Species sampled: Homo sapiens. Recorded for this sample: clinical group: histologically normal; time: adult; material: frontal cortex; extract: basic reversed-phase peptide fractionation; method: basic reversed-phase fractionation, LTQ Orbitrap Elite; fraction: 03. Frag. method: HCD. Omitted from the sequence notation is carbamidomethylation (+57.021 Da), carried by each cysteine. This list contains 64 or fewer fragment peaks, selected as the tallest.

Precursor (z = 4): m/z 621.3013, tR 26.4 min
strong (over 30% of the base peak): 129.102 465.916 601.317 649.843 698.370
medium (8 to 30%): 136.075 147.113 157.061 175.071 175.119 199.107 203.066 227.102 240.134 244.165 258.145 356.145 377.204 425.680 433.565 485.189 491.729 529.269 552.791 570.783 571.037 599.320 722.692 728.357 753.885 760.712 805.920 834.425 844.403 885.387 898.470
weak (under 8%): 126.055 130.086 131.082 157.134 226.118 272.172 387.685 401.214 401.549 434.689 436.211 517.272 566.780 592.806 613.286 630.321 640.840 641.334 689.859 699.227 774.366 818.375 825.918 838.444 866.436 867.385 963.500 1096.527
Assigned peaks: y(1) = 175.119 | y(9)(2+) = 517.272 | y(10)(2+) = 552.791 | y(11)(2+) = 601.317 | y(11)(3+) = 401.214 | y(12)(2+) = 649.843 | y(12)(3+) = 433.565 | y(13)(2+) = 698.370 | y(13)(3+) = 465.916 | y(15)(2+) = 805.920 | y(16)(2+) = 834.425 | y(17)(2+) = 898.470 | y(17)(3+) = 599.320 | y(20)(3+) = 728.357 | y(21)(3+) = 760.712 | y(21)(4+) = 570.783 | b(2) = 203.066 | y(11)-NH3(2+) = 592.806 | y(12)-H2O(2+) = 640.840 | y(12)-NH3(2+) = 641.334 | y(13)-NH3(2+) = 689.859 | y(14)-NH3(2+) = 753.885 | y(16)-NH3(2+) = 825.918 | a(2) = 175.071 | int(PE-CO) = 199.107 | int(QP) = 226.118 | int(PE) = 227.102 | int(PAA) = 240.134 | int(EK) = 258.145 | int(PEE) = 356.145 | int(PEEE) = 485.189 | int(PEEEK) = 613.286 | y(11)(3+) isotope = 401.549 | y(21)(4+) isotope = 571.037
Ranked matches:
1) SDPEEEKGSQPPPAAESQSSLRR 0.99
Modifications: none | Chemical formula: C101H164N32O41 | Precursor error: +1.2 ppm | Bonds covered: 11 of 22 | Protein: Band 4.1-like protein 2 (EPB41L2, O43491) | Observed mass: 2481.176 Da